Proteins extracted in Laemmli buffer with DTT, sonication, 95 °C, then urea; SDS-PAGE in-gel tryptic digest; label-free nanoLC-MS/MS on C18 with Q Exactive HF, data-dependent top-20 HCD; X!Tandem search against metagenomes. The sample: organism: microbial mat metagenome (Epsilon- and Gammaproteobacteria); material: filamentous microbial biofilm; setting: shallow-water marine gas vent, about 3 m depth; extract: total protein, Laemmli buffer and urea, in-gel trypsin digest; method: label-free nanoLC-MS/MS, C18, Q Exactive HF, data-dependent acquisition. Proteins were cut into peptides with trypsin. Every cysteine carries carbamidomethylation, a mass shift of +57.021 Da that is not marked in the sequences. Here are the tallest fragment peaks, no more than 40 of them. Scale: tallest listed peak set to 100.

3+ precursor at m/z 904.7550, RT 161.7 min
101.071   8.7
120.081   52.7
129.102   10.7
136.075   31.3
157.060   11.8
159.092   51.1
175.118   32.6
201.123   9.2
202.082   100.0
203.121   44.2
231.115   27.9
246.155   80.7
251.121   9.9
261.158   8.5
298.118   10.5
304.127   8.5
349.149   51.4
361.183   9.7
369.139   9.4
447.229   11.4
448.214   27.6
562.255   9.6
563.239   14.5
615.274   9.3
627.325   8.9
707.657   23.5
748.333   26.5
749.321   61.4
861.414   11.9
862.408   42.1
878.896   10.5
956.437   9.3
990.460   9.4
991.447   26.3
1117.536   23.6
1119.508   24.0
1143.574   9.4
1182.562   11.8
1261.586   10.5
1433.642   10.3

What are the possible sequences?
SNFMSYLIHSVWQQEIWDSN(deam)AR 0.99

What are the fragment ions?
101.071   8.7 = imm(Q)
120.081   52.7 = imm(F)
129.102   10.7 = unknown
136.075   31.3 = imm(Y)
157.060   11.8 = unknown
159.092   51.1 = imm(W)
175.118   32.6 = y1
201.123   9.2 = unknown
202.082   100.0 = b2
203.121   44.2 = unknown
231.115   27.9 = unknown
246.155   80.7 = y2
251.121   9.9 = unknown
261.158   8.5 = unknown
298.118   10.5 = unknown
304.127   8.5 = unknown
349.149   51.4 = b3
361.183   9.7 = y3
369.139   9.4 = unknown
447.229   11.4 = unknown
448.214   27.6 = y4
562.255   9.6 = unknown
563.239   14.5 = y5
615.274   9.3 = y10-H2O++
627.325   8.9 = unknown
707.657   23.5 = unknown
748.333   26.5 = unknown
749.321   61.4 = y6
861.414   11.9 = b14++
862.408   42.1 = y7
878.896   10.5 = y14++
956.437   9.3 = b8
990.460   9.4 = unknown
991.447   26.3 = y8
1117.536   23.6 = unknown
1119.508   24.0 = y9
1143.574   9.4 = unknown
1182.562   11.8 = y19++
1261.586   10.5 = b11-H2O
1433.642   10.3 = y11

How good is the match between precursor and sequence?
The expected m/z is 904.7552, making the error -0.2 ppm.

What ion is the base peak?
Ion: b2. m/z: 202.082. Corresponds to the first 2 residues (SN), charge 1+.

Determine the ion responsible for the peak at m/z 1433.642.
m/z 1433.642 is assigned as y11, that is, the last 11 residues (WQQEIWDSNAR), charge 1+.